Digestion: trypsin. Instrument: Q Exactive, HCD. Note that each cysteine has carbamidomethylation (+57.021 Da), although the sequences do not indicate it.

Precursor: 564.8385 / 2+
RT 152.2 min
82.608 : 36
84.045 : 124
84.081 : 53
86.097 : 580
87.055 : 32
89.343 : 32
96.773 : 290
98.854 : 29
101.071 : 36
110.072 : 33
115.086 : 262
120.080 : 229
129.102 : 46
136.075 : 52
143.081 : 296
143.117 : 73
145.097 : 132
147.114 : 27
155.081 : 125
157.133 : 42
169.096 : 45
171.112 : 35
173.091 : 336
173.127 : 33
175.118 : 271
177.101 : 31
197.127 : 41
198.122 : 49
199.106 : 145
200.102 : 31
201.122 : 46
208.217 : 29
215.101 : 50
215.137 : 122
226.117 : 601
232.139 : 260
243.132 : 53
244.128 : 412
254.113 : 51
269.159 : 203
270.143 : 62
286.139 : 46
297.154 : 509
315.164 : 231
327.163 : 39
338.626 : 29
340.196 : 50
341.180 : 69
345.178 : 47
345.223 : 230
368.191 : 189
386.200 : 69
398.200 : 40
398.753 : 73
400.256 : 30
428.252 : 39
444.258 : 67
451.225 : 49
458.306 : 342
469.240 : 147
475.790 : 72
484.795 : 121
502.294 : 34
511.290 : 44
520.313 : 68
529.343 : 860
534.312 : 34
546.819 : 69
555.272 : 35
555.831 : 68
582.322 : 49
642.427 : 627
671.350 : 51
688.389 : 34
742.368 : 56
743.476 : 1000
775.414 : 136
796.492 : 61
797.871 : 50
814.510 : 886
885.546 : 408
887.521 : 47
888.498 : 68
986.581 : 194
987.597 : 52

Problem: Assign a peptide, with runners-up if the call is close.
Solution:
* AATAATIALLGR	0.99

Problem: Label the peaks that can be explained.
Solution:
| m/z | ion |
|---|---|
| 86.097 | L/I immonium |
| 115.086 | a2 |
| 143.081 | b2 |
| 143.117 | internal LG-CO |
| 145.097 | internal AT-CO |
| 155.081 | internal AT-H2O |
| 171.112 | internal LG |
| 173.091 | internal AT |
| 175.118 | y1 |
| 197.127 | internal TI-H2O |
| 215.137 | internal TI |
| 226.117 | b3-H2O |
| 232.139 | y2 |
| 244.128 | b3 |
| 297.154 | b4-H2O |
| 315.164 | b4 |
| 345.178 | internal TAAT |
| 345.223 | y3 |
| 368.191 | b5-H2O |
| 386.200 | b5 |
| 398.753 | y8-H2O++ |
| 458.306 | y4 |
| 469.240 | b6-H2O |
| 484.795 | y10-H2O++ |
| 520.313 | y11-H2O++ |
| 529.343 | y5 |
| 555.831 | parent-H2O++ |
| 582.322 | b7-H2O |
| 642.427 | y6 |
| 743.476 | y7 |
| 796.492 | y8-H2O |
| 814.510 | y8 |
| 885.546 | y9 |

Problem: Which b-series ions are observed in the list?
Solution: b2, b3, b4 and b5.

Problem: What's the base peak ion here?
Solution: m/z 743.476 = y7; the last 7 residues (TIALLGR), charge 1+.